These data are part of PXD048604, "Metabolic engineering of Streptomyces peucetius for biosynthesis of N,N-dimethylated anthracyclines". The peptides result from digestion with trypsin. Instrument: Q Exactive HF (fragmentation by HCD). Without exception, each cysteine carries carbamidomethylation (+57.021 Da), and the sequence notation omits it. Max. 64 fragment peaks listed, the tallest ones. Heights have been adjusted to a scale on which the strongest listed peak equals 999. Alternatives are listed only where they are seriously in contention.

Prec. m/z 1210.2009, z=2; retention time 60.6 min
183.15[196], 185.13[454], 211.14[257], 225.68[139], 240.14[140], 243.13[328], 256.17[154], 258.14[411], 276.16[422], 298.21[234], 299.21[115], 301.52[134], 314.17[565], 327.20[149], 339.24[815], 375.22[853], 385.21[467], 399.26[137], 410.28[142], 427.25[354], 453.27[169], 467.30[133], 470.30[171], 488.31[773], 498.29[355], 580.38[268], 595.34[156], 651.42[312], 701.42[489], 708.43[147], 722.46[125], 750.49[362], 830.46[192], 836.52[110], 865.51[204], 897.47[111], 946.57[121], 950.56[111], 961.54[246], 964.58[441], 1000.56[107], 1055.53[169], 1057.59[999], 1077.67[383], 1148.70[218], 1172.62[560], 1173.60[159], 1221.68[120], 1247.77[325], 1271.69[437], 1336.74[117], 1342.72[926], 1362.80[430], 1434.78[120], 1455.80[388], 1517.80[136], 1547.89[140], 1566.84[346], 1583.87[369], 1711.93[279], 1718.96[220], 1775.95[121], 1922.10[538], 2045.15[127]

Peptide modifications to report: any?
Yes, record deamidation on N13.

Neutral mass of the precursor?
A neutral mass of 2418.387 Da follows from (m/z − 1.00728) × 2.

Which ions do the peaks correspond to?
mz,ion
276.16,y2
375.22,y3
488.31,y4
701.42,y7
830.46,y8
1000.56,y10
1057.59,y11
1172.62,y12
1271.69,y13
1342.72,y14
1455.80,y15
1583.87,y16
1711.93,y17
1922.10,y19
961.54,y19^2
185.13,b2
298.21,b3
427.25,b4
498.29,b5
595.34,b6
708.43,b7
836.52,b8
964.58,b9
1077.67,b10
1148.70,b11
1247.77,b12
1362.80,b13
1718.96,b17
2045.15,b21
258.14,y2-18
470.30,y4-18
1566.84,y16-17
946.57,b9-18
399.26,a4
183.15,int. PL-28
211.14,int. PL
243.13,int. LE
314.17,int. ALE
327.20,int. GGVI
339.24,int. PLK
385.21,int. ALEA
410.28,int. APLK
467.30,int. PLKQ
580.38,int. PLKQI
651.42,int. PLKQIA

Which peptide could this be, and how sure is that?
1. LALEAPLKQIAVN(+0.98)GGLEGGVIVEK, probability 99%